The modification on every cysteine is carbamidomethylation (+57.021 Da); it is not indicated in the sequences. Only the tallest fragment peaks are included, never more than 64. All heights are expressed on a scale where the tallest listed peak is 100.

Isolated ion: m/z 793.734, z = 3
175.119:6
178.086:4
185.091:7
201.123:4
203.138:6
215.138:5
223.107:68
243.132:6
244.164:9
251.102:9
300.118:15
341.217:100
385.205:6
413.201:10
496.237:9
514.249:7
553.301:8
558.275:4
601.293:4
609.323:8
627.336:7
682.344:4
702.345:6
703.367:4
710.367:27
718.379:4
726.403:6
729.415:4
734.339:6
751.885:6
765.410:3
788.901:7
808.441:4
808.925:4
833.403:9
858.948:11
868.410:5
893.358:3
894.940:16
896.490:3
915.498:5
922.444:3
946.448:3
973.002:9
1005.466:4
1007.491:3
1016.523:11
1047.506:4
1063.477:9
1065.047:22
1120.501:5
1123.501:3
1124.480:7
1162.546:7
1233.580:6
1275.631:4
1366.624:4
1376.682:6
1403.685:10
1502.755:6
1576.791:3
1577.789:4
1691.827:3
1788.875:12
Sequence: SYPSDLTIVGIIDHWEPDPPK (99%)
Modified residues: none; Backbone bonds with an ion: 16 of 20; Measured neutral mass: 2378.180 Da; Residues whose order the peaks leave open: S1-Y2, G10-I11, P17-D18, P20-K21
Ion assignments: 341.22 -> y3 | 223.11 -> a2 | 710.37 -> y19+++ | 1065.05 -> y19++ | 300.12 -> int. PSD | 1016.52 -> y18++ | 858.95 -> y15++ | 1403.69 -> y12 | 413.20 -> int. PSDL | 244.16 -> y2 | 251.10 -> b2 | 973.00 -> y17++ | 553.30 -> y5 | 514.25 -> int. PSDLT | 627.34 -> int. PSDLTI | 185.09 -> int. PS | 702.35 -> y12++ | 1502.76 -> y13 | 751.89 -> y13++ | 1233.58 -> y10 | 215.14 -> int. LT | 915.50 -> y16++ | 1120.50 -> y9 | 868.41 -> y7 | 808.44 -> y14++ | 1005.47 -> y8 | 682.34 -> y6

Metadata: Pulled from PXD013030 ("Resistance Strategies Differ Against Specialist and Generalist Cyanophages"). Recorded for this sample: organism: Synechococcus; treatment: cyanophage infection. Proteolytic enzyme: trypsin. MS/MS on Q Exactive, fragmentation by HCD.